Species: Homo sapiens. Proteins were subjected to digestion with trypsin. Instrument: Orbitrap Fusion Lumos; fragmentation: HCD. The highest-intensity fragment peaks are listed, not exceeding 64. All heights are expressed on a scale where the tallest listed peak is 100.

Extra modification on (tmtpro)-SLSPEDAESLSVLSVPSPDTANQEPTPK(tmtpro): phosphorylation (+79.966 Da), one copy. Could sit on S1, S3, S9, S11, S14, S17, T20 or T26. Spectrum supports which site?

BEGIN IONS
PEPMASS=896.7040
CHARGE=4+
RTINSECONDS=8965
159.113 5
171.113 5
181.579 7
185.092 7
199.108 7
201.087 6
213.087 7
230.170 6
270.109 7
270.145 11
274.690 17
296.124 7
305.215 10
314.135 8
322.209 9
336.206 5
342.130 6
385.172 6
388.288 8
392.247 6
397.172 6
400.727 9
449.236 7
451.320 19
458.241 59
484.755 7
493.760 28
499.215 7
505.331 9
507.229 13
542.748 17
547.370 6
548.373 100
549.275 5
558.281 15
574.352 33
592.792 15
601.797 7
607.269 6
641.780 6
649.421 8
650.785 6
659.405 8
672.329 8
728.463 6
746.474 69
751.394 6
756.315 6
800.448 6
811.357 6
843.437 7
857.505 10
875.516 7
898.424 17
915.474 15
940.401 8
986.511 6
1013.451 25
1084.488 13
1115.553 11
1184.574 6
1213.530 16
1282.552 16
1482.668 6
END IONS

Site: S3. Peptide: (tmtpro)-SLS(ph)PEDAESLSVLSVPSPDTANQEPTPK(tmtpro). S3 accounts for b1 at 392.247 and b2 at 505.331, which S1 cannot do. Fits S3, not S9: b5 at 898.424, b6 at 1013.451 and b8 at 1213.530. For b5 at 898.424, b6 at 1013.451 and b8 at 1213.530, S3 gives a match and placement on S11 gives none.

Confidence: 99%
Peak identities: y2 at 548.37; y4 at 746.47; b3-98 at 574.35; b6 at 1013.45; y1 at 451.32; b5 at 898.42; y2^2+ at 274.69; b8 at 1213.53; b9-18 at 1282.55; b6-98 at 915.47; b7 at 1084.49; b8-98 at 1115.55; y5-18 at 857.51; whole tag at 305.22; b2 at 505.33; PDT internal at 314.14; y3 at 649.42; b3 at 672.33; PD internal at 213.09; PDT-18 internal at 296.12; y5 at 875.52; PS internal at 185.09; PDTAN internal at 499.22; y13^2+ at 843.44; PT internal at 199.11; PED internal at 342.13; PSPD internal at 397.17; PDTA internal at 385.17; b1 at 392.25; b5-98 at 800.45; b11-18 at 1482.67; b7-98 at 986.51; y4-18 at 728.46; y11^2+ at 751.39; AE internal at 201.09; PT-28 internal at 171.11